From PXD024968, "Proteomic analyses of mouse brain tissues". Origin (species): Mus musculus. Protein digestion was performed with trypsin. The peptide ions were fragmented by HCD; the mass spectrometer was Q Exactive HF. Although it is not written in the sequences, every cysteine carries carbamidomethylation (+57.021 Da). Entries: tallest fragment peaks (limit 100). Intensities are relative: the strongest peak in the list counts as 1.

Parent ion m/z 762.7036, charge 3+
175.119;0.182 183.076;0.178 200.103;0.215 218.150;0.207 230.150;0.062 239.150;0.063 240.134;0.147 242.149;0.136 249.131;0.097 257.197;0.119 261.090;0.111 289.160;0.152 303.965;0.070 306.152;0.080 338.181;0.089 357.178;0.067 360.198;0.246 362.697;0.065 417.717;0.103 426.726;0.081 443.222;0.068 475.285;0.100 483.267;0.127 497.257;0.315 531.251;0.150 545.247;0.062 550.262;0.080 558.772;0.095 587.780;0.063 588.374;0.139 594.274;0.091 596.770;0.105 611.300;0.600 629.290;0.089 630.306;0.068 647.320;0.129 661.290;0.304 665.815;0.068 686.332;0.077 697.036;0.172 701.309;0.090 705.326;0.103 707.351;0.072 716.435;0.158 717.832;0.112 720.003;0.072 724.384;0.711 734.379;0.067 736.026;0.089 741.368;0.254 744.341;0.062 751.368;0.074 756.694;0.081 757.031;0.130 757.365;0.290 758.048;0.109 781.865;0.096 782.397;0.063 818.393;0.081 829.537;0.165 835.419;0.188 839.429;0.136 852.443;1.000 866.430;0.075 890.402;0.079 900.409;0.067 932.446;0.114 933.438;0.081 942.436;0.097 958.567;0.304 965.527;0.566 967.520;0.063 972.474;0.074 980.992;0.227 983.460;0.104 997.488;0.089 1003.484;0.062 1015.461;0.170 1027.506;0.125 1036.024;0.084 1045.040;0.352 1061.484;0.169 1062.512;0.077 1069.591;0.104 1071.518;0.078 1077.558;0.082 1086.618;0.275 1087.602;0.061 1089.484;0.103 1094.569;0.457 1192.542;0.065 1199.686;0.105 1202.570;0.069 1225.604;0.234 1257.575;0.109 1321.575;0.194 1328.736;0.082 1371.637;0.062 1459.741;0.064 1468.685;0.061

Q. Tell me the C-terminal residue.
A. R (arginine).

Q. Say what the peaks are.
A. 175.12 is y1; 289.16 is y2; 360.20 is y3; 497.26 is y4; 249.13 is y4(2+); 611.30 is y5; 306.15 is y5(2+); 724.38 is y6; 362.70 is y6(2+); 852.44 is y7; 426.73 is y7(2+); 965.53 is y8; 483.27 is y8(2+); 1094.57 is y9; 1225.60 is y10; 1468.69 is y12; 1015.46 is y17(2+); 720.00 is y18(3+); 257.20 is b2; 705.33 is b6; 932.45 is b8; 1061.48 is b9; 531.25 is b9(2+); 1192.54 is b10; 596.77 is b10(2+); 1321.58 is b11; 661.29 is b11(2+); 717.83 is b12(2+); 781.87 is b13(2+); 594.27 is y5-NH3; 707.35 is y6-NH3; 835.42 is y7-NH3; 1077.56 is y9-NH3; 782.40 is y13-H2O(2+); 933.44 is y16-NH3(2+); 983.46 is y17-CH4SO(2+); 997.49 is b9-CH4SO; 1257.58 is b11-CH4SO; 741.37 is precursor-CH4SO(3+); 756.69 is precursor-H2O(3+); 757.03 is precursor-NH3(3+); 242.15 is int IQ; 261.09 is int EM; 357.18 is int LNE; 757.37 is precursor-NH3(3+) M+1

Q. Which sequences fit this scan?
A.
1) KKM(+15.99)EGDLNEMEIQLNHANR 0.99